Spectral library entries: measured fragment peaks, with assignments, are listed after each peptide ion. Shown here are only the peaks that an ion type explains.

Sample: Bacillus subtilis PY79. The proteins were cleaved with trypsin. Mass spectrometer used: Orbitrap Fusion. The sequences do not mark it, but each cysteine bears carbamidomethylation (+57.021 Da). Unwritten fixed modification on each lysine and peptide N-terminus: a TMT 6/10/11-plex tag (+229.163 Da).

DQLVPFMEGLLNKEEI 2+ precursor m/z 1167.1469
120.081=2 = imm(F)
217.134=5 = PF-CO internal
230.171=38 = tag ion
245.129=6 = PF internal
318.112=2 = MEG internal
345.198=36 = b1+
376.170=3 = PFM internal
445.262=25 = a2+
472.310=1 = NK internal
473.257=100 = b2+
505.213=4 = PFME internal
558.346=55 = a3+
562.235=4 = PFMEG internal
586.341=100 = b3+
601.352=2 = NKE internal
657.415=20 = a4+
675.318=4 = PFMEGL internal
685.410=49 = b4+
747.447=10 = y4+
782.465=2 = b5+
843.479=2 = y5-H2O+
844.465=4 = y5-NH3+
861.490=16 = y5+
901.536=2 = a6+
929.531=5 = b6+
974.573=11 = y6+
1060.571=1 = b7+
1087.654=3 = y7+
1144.676=10 = y8+
1189.619=2 = b8+
1246.642=2 = b9+
1273.717=3 = y9+
1404.761=4 = y10+
1631.855=1 = y12-NH3+
1648.880=9 = y12+
How sure: almost certain, 99%

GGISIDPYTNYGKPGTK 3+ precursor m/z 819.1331
136.075=4 = imm(Y)
230.170=56 = tag ion
287.192=5 = b1+
316.219=3 = a2+
344.161=3 = PYT-H2O internal
344.214=12 = b2+
362.172=3 = PYT internal
376.276=11 = y1+
415.287=3 = GK internal
429.303=14 = a3+
457.298=16 = b3+
477.324=4 = y2+
494.832=3 = y5++
516.335=3 = y3-H2O+
526.325=4 = b4-H2O+
534.346=6 = y3+
544.331=30 = b4+
613.387=3 = y4-H2O+
629.420=7 = a5+
631.399=74 = y4+
639.409=3 = b5-H2O+
657.415=9 = b5+
661.897=3 = y8++
772.442=100 = b6+
869.497=4 = b7+
947.533=6 = y13-H2O++
988.656=4 = y5+
1004.561=3 = a8+
1032.557=4 = b8+
1045.679=15 = y6+
1208.744=10 = y7+
1247.651=6 = b10+
1423.840=12 = y9+
1665.926=5 = y11-H2O+
1683.960=34 = y11+
1796.996=8 = a13+
1798.976=3 = y12+
1824.993=11 = b13+
How sure: almost certain, 99%

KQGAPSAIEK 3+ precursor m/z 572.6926
230.171=53 = tag ion
256.130=4 = APS internal
376.277=25 = y1+
505.319=24 = y2+
559.434=7 = a1+
587.430=9 = b1+
618.404=12 = y3+
687.493=6 = a2+
689.442=10 = y4+
715.489=9 = b2+
772.510=32 = b3+
776.474=13 = y5+
815.553=64 = a4+
843.548=38 = b4+
873.527=32 = y6+
940.601=4 = b5+
999.638=8 = a6+
1001.588=5 = y8+
1027.635=26 = b6+
1070.675=17 = a7+
1098.673=32 = b7+
1129.636=3 = y9+
1183.758=4 = a8+
1211.762=11 = b8+
1340.798=11 = b9+
1716.067=100 = precursor+
How sure: almost certain, 99%

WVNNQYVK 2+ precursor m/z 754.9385
136.076=4 = imm(Y)
230.170=100 = tag ion
357.153=4 = NNQ internal
376.277=36 = y1+
388.256=18 = a1+
416.250=32 = b1+
457.336=3 = y2-H2O+
475.345=15 = y2+
487.323=6 = a2+
515.319=14 = b2+
629.363=10 = b3+
638.409=15 = y3+
715.409=3 = a4+
743.406=9 = b4+
746.426=8 = precursor-NH3++
749.441=3 = y4-NH3+
766.468=6 = y4+
843.470=8 = a5+
871.464=19 = b5+
880.511=7 = y5+
977.528=3 = y6-NH3+
994.554=14 = y6+
1006.533=8 = a6+
1034.528=13 = b6+
1093.623=11 = y7+
1133.594=5 = b7+
1508.867=47 = precursor+
How sure: almost certain, 99%